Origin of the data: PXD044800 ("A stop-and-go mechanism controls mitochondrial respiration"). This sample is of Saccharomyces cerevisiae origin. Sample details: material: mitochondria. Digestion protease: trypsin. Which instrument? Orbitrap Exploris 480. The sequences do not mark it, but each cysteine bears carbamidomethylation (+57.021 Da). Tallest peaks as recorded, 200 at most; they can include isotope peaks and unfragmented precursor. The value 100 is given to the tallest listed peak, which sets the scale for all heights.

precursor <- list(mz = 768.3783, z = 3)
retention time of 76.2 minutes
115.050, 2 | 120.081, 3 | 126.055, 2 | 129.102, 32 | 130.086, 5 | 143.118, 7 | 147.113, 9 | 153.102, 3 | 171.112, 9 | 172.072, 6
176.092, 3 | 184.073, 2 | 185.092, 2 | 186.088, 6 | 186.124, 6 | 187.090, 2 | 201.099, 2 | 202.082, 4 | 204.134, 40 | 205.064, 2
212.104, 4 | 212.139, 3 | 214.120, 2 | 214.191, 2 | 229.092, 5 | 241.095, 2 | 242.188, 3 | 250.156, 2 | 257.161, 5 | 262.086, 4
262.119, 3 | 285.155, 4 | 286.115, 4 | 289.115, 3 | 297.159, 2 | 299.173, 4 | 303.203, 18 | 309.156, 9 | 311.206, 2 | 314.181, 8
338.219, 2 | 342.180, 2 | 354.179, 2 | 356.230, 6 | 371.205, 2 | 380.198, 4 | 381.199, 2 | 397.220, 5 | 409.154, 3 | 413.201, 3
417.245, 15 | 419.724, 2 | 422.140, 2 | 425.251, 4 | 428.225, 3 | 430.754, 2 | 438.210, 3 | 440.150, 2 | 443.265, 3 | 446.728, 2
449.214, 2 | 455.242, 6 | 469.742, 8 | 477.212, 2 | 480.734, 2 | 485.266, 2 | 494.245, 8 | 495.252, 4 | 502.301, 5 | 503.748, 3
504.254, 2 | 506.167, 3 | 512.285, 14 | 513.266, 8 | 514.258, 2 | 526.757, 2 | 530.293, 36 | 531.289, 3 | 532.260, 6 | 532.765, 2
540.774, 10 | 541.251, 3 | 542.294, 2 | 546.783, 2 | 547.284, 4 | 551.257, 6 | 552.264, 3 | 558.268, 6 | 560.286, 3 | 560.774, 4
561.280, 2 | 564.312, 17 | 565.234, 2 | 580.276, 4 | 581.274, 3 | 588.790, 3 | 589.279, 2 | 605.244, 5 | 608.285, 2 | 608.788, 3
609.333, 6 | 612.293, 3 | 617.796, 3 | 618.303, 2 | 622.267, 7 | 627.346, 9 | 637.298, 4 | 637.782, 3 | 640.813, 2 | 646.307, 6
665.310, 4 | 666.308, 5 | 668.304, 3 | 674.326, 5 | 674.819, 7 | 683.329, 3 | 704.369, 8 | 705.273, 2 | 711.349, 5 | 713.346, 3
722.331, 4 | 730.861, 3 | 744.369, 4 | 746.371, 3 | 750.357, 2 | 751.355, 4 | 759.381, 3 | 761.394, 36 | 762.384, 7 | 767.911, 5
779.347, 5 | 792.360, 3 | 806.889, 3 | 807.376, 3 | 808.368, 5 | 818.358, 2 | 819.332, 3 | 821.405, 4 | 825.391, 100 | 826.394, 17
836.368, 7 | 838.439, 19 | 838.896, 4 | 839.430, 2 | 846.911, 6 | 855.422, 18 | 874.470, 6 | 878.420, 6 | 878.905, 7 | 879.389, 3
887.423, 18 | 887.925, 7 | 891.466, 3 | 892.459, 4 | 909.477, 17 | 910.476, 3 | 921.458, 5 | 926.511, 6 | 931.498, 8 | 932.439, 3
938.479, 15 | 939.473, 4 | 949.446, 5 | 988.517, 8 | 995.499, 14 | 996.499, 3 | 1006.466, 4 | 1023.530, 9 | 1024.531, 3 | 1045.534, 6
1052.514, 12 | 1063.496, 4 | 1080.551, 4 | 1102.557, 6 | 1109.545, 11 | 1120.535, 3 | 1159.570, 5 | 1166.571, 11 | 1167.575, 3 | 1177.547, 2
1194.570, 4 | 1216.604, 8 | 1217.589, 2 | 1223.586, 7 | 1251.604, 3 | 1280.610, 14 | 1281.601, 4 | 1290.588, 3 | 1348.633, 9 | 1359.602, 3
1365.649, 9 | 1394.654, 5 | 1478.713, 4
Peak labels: 115.050 = int(GG); 120.081 = immonium F; 129.102 = y1-H2O+; 130.086 = y1-NH3+; 143.118 = int(GL-CO); 147.113 = y1+; 171.112 = int(GL); 172.072 = int(NG); 184.073 = int(NS-H2O); 185.092 = int(SP); 186.088 = int(NA); 186.124 = y2-H2O+; 187.090 = int(NA) isotope; 202.082 = int(NS); 204.134 = y2+; 205.064 = int(GM(ox)); 212.104 = int(PN); 214.120 = int(NV); 214.191 = a2+; 229.092 = int(NGG); 242.188 = b2+; 262.086 = int(GGM(ox)); 262.119 = int(FN); 285.155 = int(GGGL); 286.115 = int(NGGG); 289.115 = int(NSS); 303.203 = y3+; 309.156 = int(PPN); 314.181 = b6++; 338.219 = b3-H2O+; 356.230 = b3+; 381.199 = y8-CH4SO++; 409.154 = int(M(ox)FN); 413.201 = y8++; 417.245 = y4+; 419.724 = b8++; 425.251 = b4-H2O+; 443.265 = b4+; 446.728 = b9-NH3++; 455.242 = b9++; 469.742 = y9++; 502.301 = a5+; 503.748 = b10-NH3++; 504.254 = b10-NH3++ isotope; 512.285 = b5-H2O+; 513.266 = b5-NH3+; 526.757 = y11++; 530.293 = b5+; 532.260 = b11-NH3++; 532.765 = b11-NH3++ isotope; 540.774 = b11++; 547.284 = y5-NH3+; 551.257 = int(PPNANG); 552.264 = int(PPNANG) isotope; 560.286 = b12-H2O++; 560.774 = b12-NH3++; 561.280 = b12-NH3++ isotope; 564.312 = y5+; 588.790 = b13-H2O++; 589.279 = b13-NH3++; 609.333 = b6-H2O+; 612.293 = y14++; 617.796 = b14-NH3++; 627.346 = b6+; 640.813 = y15++; 646.307 = b15-NH3++; 674.326 = b16-H2O++; 674.819 = b16-NH3++; 683.329 = b16++; 704.369 = y7-CH4SO+; 711.349 = y6+; 730.861 = b17-H2O++; 751.355 = y7-NH3+; 759.381 = b18-H2O++; 761.394 = y8-CH4SO+; 762.384 = precursor-H2O+++; 808.368 = y8-NH3+; 821.405 = b8-NH3+; 825.391 = y8+; 826.394 = y8+ isotope; 838.439 = b8+; 838.896 = y19++; 855.422 = y20-CH4SO++; 878.905 = y20-NH3++; 887.423 = y20++; 887.925 = y20++ isotope; 891.466 = b9-H2O+; 892.459 = b9-NH3+; 909.477 = b9+; 910.476 = b9+ isotope; 921.458 = y9-NH3+; 931.498 = y10-CH4SO+; 938.479 = y9+; 988.517 = y11-CH4SO+; 995.499 = y10+; 996.499 = y10+ isotope; 1023.530 = b10+; 1024.531 = b10+ isotope; 1052.514 = y11+; 1080.551 = b11+; 1102.557 = y13-CH4SO+; 1109.545 = y12+; 1120.535 = b12-NH3+; 1166.571 = y13+; 1167.575 = y13+ isotope; 1177.547 = b13-NH3+; 1194.570 = b13+; 1216.604 = y15-CH4SO+; 1223.586 = y14+; 1251.604 = b14+; 1280.610 = y15+; 1348.633 = b16-NH3+; 1365.649 = b16+; 1394.654 = y16+; 1478.713 = b17+
Call: KINSSPPNANGGGGGGLGGM(ox)FNVGK
Estimated confidence: 99%
Modified residues: oxidation on M20; Elemental formula: C96H155N31O33S; Precursor mass error: +0.3 ppm; Intensity explained: 77%; Bonds covered: 21 of 24; Residues whose order the peaks leave open: K1-I2, P7-N8